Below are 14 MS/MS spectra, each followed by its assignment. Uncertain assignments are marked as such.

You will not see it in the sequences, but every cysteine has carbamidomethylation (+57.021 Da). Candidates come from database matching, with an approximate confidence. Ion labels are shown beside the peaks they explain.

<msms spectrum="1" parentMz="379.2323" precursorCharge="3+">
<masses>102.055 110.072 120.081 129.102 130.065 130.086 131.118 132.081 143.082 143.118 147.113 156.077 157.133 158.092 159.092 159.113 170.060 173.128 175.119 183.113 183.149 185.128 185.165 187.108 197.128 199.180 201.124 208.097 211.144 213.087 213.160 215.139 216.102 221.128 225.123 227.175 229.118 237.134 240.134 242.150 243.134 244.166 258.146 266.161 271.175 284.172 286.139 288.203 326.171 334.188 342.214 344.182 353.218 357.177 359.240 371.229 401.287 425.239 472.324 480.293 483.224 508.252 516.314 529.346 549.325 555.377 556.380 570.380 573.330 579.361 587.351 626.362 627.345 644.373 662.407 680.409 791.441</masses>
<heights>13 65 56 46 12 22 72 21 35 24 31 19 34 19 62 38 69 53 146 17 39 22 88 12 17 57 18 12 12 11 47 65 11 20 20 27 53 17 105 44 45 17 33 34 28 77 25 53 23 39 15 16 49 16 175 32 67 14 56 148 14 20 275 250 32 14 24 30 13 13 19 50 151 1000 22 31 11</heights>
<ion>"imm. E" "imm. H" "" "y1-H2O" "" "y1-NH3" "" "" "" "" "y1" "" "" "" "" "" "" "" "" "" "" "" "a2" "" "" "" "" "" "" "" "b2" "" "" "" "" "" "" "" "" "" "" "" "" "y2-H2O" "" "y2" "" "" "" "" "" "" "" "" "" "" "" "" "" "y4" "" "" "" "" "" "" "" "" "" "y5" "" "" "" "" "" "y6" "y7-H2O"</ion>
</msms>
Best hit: VLLETVPVHK picked at isotope +1
Confidence: probable, 85%
Mods: none
Intensity explained: 14%
Observed mass: 1134.675 Da (M+1 peak)

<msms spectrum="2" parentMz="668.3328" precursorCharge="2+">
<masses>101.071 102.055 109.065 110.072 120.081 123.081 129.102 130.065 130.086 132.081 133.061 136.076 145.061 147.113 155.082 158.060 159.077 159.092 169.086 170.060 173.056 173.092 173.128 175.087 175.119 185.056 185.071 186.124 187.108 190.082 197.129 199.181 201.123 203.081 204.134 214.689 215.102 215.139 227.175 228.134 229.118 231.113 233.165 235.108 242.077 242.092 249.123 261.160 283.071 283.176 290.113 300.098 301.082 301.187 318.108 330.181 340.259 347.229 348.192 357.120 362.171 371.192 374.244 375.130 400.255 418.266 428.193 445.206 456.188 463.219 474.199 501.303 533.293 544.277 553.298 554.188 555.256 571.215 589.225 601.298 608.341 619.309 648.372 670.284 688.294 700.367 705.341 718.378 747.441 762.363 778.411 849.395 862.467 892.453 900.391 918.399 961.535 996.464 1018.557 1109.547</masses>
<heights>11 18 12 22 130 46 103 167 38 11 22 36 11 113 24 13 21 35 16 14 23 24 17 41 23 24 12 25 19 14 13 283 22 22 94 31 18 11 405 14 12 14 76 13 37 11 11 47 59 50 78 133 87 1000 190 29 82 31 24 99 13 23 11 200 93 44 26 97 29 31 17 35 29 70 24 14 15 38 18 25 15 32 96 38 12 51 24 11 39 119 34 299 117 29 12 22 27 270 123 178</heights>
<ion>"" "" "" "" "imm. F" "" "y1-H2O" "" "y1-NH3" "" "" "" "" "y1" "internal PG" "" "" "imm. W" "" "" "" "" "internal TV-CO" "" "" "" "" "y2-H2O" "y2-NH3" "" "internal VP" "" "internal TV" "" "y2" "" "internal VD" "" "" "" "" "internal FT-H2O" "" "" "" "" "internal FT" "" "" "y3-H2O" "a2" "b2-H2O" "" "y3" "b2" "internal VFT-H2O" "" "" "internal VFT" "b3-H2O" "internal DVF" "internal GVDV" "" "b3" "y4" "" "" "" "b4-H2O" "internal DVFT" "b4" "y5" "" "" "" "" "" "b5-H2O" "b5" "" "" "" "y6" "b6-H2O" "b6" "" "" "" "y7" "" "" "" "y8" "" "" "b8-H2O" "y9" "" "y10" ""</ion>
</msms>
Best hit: DW[Oxidation]GVDVFTVPGK
Confidence: favoured, 75%
Observed mass: 1334.651 Da

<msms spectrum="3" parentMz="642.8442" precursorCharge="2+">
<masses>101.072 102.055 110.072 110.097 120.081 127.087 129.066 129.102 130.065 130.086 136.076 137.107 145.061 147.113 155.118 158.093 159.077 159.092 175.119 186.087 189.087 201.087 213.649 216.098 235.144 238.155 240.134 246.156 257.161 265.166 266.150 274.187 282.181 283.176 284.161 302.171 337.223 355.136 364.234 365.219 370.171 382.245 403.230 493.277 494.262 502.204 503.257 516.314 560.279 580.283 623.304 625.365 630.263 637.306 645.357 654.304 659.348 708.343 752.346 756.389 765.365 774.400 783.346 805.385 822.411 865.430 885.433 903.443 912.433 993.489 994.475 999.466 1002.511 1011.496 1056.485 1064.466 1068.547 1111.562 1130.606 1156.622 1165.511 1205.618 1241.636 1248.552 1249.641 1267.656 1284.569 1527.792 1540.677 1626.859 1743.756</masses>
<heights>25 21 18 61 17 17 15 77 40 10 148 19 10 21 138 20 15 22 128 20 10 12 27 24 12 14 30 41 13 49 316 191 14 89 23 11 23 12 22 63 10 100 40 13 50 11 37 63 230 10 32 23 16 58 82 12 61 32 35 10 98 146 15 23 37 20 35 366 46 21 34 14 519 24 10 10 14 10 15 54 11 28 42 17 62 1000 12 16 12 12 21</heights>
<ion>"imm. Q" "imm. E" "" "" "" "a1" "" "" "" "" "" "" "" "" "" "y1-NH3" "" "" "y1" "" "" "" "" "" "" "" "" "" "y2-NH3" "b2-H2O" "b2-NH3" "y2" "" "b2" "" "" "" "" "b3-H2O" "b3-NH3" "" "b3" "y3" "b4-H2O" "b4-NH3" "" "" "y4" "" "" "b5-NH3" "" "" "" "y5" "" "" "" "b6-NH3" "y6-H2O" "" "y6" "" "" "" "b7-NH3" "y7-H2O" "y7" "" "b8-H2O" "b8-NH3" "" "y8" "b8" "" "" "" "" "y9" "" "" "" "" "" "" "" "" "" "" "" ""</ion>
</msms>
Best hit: [Delta:H(2)C(2)]-QKVEEEIEVR
Confidence: outside chance, 25%
Observed mass: 1283.674 Da

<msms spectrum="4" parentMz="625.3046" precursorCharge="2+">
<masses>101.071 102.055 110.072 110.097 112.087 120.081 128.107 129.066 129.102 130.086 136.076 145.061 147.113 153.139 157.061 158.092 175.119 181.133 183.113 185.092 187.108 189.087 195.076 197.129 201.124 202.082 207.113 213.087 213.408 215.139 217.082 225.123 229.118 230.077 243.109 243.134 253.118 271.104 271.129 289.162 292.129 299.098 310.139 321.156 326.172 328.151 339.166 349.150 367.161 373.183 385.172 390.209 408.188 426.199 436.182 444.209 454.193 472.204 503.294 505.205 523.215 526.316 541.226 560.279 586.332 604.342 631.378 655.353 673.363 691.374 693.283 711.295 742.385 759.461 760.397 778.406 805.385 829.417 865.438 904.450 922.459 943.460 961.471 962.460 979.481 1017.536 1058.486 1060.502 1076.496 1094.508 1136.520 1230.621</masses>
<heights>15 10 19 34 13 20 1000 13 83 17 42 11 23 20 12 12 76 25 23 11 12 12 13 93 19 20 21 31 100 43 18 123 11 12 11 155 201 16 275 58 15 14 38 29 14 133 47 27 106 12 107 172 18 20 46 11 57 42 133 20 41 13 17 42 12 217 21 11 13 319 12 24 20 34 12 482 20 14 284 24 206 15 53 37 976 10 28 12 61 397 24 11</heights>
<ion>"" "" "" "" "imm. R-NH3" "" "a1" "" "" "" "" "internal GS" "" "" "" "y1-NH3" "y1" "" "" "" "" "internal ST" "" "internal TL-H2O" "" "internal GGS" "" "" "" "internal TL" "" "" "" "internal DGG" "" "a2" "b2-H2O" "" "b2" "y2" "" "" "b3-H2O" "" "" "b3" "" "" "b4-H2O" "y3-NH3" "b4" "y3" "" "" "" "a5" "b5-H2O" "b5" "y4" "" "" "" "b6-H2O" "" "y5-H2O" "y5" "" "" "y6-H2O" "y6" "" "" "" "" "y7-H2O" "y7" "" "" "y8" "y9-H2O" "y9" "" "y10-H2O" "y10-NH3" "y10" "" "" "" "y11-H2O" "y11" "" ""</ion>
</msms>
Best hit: [Acetyl]-LDGGSSSTLTNR
Confidence: favoured, 70%
Observed mass: 1248.595 Da

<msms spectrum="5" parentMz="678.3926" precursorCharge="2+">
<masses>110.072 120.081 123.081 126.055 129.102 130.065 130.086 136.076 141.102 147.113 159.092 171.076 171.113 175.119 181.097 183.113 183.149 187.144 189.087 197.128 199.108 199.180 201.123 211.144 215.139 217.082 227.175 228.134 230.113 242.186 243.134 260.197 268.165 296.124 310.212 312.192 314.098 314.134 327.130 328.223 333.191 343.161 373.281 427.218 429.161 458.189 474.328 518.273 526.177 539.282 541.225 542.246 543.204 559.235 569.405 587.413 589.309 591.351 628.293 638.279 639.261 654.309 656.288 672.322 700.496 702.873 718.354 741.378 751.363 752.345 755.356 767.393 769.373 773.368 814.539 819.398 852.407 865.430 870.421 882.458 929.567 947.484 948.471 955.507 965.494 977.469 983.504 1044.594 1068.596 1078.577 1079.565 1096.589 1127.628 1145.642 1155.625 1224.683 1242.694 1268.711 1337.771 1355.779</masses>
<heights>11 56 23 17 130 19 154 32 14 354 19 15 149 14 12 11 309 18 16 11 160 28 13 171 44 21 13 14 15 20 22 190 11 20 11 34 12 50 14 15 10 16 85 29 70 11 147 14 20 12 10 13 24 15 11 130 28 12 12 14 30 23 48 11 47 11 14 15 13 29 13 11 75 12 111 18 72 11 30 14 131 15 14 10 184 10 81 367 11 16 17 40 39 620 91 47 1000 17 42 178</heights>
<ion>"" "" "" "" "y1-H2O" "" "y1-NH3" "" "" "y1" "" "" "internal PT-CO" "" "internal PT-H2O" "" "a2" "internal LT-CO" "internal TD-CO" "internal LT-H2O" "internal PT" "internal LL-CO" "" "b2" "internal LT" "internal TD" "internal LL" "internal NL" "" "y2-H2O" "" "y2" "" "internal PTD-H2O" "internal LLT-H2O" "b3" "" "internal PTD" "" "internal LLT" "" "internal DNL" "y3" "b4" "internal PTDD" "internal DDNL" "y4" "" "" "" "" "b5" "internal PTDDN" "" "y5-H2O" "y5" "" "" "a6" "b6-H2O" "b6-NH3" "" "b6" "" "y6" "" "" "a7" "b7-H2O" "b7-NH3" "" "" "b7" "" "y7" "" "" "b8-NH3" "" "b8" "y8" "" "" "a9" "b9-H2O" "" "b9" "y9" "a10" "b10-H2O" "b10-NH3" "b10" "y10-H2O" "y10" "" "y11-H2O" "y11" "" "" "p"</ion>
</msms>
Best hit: LPTDDNLLTLIK
Confidence: favoured, 75%
Observed mass: 1354.771 Da

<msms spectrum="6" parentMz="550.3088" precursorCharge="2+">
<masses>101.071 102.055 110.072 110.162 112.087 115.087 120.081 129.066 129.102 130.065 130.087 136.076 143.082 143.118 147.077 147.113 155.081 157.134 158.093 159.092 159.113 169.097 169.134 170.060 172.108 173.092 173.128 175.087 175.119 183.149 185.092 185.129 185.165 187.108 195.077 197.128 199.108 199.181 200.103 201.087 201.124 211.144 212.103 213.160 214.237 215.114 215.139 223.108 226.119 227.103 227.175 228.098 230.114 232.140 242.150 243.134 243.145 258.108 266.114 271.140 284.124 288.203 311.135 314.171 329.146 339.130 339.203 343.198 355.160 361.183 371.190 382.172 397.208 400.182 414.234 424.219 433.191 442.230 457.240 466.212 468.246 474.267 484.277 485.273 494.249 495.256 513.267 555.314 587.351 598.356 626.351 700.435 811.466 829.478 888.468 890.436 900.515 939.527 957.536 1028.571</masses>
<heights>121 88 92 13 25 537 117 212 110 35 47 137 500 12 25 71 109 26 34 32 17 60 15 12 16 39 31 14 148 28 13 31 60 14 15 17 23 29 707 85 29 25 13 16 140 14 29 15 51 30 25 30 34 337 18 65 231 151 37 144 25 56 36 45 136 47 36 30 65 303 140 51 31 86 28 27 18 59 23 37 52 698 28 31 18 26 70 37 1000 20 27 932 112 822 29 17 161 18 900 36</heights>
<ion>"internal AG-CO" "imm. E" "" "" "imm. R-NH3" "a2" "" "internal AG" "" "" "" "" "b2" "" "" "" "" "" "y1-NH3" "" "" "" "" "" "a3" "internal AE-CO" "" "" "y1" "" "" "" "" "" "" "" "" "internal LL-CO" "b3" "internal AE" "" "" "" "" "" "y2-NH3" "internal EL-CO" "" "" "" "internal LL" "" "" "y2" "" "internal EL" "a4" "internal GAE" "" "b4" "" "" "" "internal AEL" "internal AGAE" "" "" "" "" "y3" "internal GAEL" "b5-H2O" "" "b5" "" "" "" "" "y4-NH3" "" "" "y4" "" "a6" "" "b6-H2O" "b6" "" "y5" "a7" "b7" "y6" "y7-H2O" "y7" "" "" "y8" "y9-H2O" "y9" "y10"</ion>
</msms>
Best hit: AAGAELLLEGR
Confidence: favoured, 75%
Observed mass: 1098.603 Da

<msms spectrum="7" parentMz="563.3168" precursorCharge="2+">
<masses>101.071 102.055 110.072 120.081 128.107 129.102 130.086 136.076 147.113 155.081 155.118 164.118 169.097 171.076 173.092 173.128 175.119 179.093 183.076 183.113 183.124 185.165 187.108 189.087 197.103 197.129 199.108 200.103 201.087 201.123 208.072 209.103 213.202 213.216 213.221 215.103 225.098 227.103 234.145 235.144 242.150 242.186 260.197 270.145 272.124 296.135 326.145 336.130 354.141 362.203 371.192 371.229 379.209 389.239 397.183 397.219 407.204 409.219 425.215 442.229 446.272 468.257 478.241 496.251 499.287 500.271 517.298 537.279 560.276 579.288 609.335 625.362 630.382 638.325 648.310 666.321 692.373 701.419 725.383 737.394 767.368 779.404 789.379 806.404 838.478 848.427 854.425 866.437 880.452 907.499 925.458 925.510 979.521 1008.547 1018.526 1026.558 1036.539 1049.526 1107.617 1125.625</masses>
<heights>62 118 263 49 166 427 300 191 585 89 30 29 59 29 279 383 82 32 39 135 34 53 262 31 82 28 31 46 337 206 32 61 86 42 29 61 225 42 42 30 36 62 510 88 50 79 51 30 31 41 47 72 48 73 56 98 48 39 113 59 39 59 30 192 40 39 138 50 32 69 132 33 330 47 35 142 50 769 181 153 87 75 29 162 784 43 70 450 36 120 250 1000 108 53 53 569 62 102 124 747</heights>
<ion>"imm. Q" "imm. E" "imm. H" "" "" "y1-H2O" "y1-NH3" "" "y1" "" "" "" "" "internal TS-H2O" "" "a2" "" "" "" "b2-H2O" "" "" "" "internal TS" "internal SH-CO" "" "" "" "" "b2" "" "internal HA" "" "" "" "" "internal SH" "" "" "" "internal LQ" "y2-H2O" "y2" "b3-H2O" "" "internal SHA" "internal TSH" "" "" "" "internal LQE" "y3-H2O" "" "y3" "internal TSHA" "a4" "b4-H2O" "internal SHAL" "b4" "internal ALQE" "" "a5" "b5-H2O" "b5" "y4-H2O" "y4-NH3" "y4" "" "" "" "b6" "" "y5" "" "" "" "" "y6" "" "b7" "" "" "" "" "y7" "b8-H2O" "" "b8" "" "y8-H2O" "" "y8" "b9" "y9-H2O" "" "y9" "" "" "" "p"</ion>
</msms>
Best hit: VTSHALQELK
Confidence: secure, 99%
Mods: none
Intensity explained: 71%
Observed mass: 1124.619 Da

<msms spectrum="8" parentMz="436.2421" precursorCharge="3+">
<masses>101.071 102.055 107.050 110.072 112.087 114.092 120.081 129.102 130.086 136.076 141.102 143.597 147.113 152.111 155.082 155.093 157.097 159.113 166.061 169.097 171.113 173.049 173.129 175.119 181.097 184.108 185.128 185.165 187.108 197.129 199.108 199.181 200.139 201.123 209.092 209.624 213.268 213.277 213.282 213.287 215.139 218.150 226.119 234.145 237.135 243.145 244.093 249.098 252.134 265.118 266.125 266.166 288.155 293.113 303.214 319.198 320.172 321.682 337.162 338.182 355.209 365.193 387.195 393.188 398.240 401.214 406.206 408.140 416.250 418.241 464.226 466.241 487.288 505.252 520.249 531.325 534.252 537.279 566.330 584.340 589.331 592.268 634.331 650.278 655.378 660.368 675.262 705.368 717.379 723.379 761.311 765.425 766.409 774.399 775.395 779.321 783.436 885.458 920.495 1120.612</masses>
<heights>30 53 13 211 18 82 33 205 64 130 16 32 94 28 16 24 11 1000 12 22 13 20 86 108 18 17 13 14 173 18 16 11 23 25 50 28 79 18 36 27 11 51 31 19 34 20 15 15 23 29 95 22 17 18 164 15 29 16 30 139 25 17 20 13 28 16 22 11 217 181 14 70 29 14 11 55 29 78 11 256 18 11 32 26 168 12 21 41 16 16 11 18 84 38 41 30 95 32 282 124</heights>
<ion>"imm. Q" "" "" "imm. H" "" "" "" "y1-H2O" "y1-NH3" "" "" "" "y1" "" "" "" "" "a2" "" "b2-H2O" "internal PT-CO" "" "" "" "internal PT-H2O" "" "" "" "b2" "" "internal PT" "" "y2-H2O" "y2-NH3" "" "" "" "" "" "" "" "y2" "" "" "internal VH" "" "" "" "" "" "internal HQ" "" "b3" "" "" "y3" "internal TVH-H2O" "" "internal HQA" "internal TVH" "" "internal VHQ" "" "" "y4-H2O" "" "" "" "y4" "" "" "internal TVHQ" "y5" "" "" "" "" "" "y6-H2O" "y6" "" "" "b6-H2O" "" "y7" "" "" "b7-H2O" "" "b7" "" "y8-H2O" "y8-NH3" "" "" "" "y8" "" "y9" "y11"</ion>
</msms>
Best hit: SVTVHQAPAPTAK
Confidence: secure, 99%
Mods: none
Intensity explained: 64%
Observed mass: 1305.704 Da

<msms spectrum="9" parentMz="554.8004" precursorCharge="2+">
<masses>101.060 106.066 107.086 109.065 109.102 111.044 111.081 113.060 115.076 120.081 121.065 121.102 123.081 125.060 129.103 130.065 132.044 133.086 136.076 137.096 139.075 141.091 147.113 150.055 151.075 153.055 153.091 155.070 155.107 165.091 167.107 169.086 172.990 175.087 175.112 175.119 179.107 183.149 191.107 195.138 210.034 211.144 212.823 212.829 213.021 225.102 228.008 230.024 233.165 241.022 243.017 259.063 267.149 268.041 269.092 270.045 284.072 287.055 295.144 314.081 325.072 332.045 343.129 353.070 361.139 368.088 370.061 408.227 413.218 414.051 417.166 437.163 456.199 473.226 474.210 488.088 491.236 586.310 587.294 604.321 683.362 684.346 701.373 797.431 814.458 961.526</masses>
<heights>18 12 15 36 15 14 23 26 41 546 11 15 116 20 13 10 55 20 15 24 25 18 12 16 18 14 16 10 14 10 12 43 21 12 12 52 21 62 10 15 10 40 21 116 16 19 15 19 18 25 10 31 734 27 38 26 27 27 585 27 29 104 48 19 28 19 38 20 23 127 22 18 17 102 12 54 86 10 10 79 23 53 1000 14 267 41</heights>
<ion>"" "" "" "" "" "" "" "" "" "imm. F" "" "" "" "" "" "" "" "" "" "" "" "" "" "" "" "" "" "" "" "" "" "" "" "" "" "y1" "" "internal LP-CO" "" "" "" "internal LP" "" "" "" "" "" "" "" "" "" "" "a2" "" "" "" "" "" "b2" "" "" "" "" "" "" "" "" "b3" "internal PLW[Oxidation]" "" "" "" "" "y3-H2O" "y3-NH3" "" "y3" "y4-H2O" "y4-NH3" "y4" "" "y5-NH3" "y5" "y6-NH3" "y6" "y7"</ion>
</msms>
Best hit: FFLPLW[Oxidation]NR
Confidence: favoured, 75%
Observed mass: 1107.586 Da

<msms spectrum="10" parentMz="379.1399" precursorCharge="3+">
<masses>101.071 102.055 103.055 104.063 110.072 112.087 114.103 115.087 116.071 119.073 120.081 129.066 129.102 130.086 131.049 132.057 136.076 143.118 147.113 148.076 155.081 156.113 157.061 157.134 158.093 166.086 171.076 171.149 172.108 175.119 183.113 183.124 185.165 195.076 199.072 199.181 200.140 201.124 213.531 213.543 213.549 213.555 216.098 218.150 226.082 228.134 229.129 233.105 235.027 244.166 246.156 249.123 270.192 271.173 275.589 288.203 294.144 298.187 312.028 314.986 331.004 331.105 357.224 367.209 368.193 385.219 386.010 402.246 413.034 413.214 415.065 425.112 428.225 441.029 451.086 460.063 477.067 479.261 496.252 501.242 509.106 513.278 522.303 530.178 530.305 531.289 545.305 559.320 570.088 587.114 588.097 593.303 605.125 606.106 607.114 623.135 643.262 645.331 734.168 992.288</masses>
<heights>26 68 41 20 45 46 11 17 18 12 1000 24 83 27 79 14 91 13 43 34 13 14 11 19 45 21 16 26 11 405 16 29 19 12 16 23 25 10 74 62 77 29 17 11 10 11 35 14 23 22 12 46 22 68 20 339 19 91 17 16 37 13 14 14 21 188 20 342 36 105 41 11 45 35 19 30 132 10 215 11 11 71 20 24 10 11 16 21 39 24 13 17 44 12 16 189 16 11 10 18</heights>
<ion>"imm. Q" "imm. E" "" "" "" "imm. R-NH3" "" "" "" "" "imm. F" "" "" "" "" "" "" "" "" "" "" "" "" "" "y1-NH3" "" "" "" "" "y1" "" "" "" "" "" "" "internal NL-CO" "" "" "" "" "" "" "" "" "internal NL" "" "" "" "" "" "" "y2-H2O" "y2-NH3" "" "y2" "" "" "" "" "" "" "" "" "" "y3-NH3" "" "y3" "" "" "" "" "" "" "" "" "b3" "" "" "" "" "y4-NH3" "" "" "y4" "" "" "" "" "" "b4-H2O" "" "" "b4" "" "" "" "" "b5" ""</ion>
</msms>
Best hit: FEM[Oxidation]EQNLR with an iron(III) ion in place of three protons (+52.911 Da) (unlocalised)
Confidence: probable, 90%
Observed mass: 1134.398 Da

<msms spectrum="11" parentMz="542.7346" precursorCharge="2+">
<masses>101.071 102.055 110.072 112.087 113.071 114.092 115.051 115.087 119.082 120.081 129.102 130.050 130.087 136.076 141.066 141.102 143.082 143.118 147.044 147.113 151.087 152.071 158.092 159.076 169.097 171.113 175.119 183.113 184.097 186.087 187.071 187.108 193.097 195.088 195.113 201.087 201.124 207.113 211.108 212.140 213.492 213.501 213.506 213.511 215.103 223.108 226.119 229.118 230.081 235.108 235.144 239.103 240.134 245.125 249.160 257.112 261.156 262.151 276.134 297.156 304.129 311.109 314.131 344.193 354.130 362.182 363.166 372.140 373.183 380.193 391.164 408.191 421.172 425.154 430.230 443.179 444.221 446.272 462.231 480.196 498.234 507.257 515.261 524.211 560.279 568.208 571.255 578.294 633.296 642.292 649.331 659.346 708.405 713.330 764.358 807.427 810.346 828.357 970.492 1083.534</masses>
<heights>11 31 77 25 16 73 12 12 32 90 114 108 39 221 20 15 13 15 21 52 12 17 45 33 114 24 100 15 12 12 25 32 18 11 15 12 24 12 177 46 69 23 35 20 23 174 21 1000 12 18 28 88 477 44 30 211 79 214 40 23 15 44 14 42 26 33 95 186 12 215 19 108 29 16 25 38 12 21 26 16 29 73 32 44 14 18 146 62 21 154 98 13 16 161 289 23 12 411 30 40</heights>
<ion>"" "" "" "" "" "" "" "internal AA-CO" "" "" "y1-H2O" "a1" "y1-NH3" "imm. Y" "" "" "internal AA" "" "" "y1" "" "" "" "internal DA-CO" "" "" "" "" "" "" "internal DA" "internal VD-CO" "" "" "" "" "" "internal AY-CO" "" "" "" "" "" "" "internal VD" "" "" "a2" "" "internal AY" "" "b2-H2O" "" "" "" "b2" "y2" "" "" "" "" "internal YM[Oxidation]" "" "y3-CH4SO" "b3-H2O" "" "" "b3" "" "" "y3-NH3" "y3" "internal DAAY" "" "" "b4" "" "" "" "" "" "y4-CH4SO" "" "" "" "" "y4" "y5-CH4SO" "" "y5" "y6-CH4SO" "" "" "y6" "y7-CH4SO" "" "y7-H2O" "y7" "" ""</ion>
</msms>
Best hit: [Acetyl]-DVDAAYM[Oxidation]NK
Confidence: favoured, 65%
Observed mass: 1083.455 Da

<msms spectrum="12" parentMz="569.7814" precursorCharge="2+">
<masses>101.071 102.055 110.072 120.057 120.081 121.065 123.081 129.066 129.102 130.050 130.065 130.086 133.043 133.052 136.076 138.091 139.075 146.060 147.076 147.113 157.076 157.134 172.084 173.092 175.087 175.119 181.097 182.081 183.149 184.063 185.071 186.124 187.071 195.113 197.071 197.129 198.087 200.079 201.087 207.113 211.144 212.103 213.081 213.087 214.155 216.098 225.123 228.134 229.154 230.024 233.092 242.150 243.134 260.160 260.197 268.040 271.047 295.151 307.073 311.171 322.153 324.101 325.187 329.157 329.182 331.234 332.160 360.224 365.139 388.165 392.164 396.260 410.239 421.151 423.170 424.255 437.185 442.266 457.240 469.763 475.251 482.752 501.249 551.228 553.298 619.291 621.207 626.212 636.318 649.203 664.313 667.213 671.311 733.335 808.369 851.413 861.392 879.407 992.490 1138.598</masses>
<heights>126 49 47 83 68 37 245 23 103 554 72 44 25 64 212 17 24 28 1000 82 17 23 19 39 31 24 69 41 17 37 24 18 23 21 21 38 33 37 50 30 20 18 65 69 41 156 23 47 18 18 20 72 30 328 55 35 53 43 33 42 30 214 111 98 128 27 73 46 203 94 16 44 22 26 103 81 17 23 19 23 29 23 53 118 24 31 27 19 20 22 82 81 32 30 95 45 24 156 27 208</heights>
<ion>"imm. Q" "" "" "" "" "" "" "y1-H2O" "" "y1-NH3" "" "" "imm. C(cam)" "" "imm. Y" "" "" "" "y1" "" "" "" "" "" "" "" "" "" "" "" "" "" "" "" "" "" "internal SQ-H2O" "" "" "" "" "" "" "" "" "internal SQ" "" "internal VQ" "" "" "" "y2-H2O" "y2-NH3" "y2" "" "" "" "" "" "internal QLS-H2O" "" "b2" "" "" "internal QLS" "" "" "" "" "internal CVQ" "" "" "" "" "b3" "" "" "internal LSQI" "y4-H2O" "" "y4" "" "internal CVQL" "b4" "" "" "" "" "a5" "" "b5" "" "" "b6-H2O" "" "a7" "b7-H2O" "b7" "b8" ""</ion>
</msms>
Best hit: YCVQLSQIQ
Confidence: secure, 99%
Mods: only the fixed ones
Intensity explained: 53%
Observed mass: 1137.548 Da

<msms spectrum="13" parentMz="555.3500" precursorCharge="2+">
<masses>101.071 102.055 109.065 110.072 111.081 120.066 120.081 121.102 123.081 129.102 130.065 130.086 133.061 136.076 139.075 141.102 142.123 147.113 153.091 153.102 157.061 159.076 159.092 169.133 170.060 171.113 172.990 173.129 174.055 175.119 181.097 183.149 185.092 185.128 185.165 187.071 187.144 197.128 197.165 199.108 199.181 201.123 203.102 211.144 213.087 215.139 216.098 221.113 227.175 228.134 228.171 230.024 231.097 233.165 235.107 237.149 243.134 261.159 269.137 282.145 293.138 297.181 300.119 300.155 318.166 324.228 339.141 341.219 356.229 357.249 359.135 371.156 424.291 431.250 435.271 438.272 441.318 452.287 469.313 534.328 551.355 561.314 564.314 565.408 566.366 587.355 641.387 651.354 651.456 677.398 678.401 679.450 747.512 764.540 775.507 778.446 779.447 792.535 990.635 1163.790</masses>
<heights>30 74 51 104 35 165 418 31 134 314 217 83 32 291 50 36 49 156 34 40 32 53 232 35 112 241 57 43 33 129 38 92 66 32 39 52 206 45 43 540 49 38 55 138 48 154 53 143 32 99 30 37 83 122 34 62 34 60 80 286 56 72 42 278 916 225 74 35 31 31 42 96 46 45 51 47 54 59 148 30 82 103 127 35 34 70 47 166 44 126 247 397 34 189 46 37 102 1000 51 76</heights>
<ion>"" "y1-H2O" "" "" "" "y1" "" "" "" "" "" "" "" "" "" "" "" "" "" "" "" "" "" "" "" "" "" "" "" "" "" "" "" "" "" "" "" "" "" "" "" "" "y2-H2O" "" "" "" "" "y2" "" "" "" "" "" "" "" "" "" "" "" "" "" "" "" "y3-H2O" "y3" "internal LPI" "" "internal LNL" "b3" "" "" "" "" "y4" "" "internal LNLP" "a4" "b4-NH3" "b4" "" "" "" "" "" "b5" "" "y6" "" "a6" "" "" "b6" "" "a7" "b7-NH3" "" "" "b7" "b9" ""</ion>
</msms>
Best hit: KLNLPILPTT
Confidence: favoured, 80%
Other candidates: KLNLPLLPTT (outside chance, 15%)
Observed mass: 1108.685 Da

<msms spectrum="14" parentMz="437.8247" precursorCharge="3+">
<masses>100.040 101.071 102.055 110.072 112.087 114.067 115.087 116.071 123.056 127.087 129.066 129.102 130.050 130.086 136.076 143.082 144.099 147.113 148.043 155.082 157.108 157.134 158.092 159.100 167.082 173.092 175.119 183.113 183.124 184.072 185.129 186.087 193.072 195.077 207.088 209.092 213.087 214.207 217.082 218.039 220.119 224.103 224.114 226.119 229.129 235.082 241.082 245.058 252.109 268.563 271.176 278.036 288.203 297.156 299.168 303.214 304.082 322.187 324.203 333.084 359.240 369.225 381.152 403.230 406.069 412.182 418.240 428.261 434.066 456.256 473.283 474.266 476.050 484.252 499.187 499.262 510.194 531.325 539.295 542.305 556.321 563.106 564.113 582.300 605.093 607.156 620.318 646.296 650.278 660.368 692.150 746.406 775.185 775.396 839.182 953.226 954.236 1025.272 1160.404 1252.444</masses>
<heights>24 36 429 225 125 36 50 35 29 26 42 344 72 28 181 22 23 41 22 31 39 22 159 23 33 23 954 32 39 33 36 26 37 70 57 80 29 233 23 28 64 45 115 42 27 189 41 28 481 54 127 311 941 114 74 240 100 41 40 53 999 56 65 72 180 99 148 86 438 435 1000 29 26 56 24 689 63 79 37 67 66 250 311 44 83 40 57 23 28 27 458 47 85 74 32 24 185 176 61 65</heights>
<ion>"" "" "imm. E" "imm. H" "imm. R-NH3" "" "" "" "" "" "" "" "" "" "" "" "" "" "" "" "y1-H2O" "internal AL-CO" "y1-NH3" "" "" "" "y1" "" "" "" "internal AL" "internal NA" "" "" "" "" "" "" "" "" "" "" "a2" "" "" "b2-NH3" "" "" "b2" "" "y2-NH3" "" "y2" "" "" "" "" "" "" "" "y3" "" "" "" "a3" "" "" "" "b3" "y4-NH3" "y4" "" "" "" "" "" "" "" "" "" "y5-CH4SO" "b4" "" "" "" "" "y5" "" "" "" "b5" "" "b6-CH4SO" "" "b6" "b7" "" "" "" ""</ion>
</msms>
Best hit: NHEEEM[Oxidation]NALR and an iron(III) ion in place of three protons (+52.911 Da), position not fixed by the fragments
Confidence: probable, 90%
Observed mass: 1310.452 Da

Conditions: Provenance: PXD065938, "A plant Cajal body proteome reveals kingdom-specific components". Origin (species): Nicotiana benthamiana. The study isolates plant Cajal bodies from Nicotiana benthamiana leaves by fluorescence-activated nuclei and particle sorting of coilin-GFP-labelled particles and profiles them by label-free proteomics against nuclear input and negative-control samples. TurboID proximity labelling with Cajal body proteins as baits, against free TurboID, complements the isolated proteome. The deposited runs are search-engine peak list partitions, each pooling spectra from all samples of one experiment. The proteins were cleaved with trypsin. Fragments with a clear isotope pattern were recalculated as singly charged ions.